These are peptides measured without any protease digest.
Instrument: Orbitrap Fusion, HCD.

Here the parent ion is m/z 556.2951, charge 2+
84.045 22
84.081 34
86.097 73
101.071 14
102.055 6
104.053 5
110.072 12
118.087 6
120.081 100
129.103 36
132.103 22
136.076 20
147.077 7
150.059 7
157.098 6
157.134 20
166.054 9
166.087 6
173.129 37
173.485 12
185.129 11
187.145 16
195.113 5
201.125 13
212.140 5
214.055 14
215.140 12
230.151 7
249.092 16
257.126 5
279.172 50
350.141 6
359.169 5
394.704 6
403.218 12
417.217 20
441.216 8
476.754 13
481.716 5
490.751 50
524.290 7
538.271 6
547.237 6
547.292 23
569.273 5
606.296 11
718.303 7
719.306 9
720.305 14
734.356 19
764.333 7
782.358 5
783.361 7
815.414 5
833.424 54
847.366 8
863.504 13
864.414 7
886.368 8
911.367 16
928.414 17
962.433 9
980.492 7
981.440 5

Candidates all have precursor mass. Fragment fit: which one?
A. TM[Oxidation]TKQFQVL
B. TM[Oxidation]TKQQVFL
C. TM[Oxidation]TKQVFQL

B, namely TM[Oxidation]TKQQVFL.

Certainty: 99%
Ions assigned: {"y1": 132.10, "y2": 279.17, "y7": 863.50, "b2": 249.09, "b3": 350.14, "b5": 606.30, "b6": 734.36, "b7": 833.42, "b7^2+": 417.22, "b8": 980.49, "b8^2+": 490.75, "b6-NH3^2+": 359.17, "b7-H2O": 815.41, "precursor-H2O^2+": 547.29, "internal TK-H2O": 212.14, "internal TK": 230.15, "internal QQ": 257.13, "imm. Q-NH3": 84.05, "imm. K-NH3": 84.08, "imm. L/I": 86.10, "imm. Q": 101.07, "imm. M": 104.05, "imm. F": 120.08}